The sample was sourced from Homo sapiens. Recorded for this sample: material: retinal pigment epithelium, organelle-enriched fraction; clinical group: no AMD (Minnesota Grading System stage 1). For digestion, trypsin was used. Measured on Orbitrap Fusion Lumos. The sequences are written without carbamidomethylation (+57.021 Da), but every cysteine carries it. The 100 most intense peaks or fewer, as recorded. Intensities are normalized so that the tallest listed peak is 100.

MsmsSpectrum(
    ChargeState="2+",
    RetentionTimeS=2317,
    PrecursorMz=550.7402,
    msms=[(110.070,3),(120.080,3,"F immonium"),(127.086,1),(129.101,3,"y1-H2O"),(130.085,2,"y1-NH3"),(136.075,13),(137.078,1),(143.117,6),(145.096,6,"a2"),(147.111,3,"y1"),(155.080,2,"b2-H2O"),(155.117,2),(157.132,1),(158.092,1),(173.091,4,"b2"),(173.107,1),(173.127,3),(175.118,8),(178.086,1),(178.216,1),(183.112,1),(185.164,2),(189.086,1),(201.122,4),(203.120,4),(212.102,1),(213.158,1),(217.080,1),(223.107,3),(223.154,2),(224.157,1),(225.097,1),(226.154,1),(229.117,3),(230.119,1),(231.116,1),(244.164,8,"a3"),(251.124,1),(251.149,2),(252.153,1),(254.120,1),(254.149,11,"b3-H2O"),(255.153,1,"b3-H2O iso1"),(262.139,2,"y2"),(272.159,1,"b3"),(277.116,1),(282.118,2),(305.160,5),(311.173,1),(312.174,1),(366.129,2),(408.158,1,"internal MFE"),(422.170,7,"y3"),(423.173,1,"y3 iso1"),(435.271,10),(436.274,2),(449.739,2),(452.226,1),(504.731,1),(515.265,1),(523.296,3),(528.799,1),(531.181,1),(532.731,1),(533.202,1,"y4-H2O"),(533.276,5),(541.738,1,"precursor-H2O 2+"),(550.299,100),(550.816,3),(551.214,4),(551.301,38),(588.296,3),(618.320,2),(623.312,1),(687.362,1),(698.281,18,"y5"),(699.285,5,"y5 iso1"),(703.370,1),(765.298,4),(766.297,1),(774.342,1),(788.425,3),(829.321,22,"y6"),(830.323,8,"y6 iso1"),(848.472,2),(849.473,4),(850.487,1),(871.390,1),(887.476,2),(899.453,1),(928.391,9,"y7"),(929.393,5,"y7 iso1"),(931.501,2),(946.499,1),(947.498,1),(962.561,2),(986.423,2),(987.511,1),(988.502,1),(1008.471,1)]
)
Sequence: ATVMFECDK
Conf.: 99%
Molecular formula: C46H73N11O16S2
Monoisotopic mass: 1099.4678 Da
Matched intensity: 29%
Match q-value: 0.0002
From protein: Membrane cofactor protein (CD46, P15529)
Location: 250-258
Organism: Homo sapiens
Neutral mass: 1099.466 Da